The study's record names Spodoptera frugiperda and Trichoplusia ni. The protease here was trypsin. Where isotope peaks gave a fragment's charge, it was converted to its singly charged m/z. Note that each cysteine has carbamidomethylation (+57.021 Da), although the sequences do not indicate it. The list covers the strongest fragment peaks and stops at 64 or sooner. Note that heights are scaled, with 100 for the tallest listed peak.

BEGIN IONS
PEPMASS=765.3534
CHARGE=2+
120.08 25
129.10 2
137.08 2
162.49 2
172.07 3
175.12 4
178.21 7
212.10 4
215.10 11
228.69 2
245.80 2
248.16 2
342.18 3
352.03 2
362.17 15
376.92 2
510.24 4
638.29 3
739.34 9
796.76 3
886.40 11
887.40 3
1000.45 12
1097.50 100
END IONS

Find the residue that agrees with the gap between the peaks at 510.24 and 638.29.
The difference is 128.05, which corresponds to glutamine (Q), residue mass 128.06.

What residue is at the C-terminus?
That is arginine (R).

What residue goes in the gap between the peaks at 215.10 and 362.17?
Here the gap is 147.07, a match for phenylalanine (F) with its residue mass of 147.07.

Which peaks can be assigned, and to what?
{"y1 +R": 175.12, "y4 +YGD": 510.24, "y5 +Q": 638.29, "y6 +T": 739.34, "y7 +F": 886.40, "y8 +N": 1000.45, "y9 +P": 1097.50, "b2 +VD": 215.10, "b3 +F": 362.17, "internal PN": 212.10, "imm F": 120.08}

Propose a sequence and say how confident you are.
VDFAPNFTQYGDR
Estimated confidence: near certain, 99%

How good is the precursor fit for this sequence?
Theoretical m/z = 765.3546, thus error = -1.6 ppm.